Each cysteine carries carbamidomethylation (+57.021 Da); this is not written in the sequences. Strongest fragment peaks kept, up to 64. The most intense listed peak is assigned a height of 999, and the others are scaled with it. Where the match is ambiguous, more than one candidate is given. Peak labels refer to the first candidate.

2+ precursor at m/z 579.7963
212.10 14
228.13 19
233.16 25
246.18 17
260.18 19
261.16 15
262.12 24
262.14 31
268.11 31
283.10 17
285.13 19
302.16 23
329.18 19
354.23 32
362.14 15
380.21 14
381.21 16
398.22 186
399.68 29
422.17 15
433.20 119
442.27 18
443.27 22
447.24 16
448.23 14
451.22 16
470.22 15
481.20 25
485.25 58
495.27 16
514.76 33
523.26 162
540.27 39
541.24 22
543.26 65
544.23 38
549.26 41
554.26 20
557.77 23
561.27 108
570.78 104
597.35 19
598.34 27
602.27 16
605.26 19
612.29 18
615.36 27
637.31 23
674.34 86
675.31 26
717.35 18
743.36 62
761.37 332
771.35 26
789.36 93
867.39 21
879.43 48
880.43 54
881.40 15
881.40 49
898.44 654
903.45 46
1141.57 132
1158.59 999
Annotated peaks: 262.14 y2 +DK | 433.20 y4 +GN | 561.27 y5 +Q | 674.34 y6 +L | 761.37 y7 +S | 898.44 y8 +H | 523.26 y9^2 +F | 261.16 b2 +IF | 398.22 b3 +H | 485.25 b4 +S | 598.34 b5 +L | 543.26 y5-H2O | 544.23 y5-NH3 | 743.36 y7-H2O | 881.40 y8-NH3 | 380.21 b3-H2O | 879.43 b8-H2O | 880.43 b8-NH3 | 233.16 a2 | 570.78 precursor-H2O^2 | 1158.59 precursor | 329.18 SLQ internal
Sequence: IFHSLQGNDK [very strong, 99%]
PTMs: none; Share of listed intensity explained: 75%; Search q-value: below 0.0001; Protein match: DNA topoisomerase 2 (TOP2, P06786); Position in protein: 626-635; Taxon: Saccharomyces cerevisiae; Precursor neutral mass: 1157.578 Da; Residues whose order the peaks leave open: G7-N8, D9-K10

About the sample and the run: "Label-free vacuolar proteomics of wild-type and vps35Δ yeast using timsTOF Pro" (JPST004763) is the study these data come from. The material is from Saccharomyces cerevisiae. The sample: strain: BY4741; material: isolated vacuoles; genotype: vps35 deletion; time: stationary phase. Enzyme: trypsin. MS used: timsTOF Pro.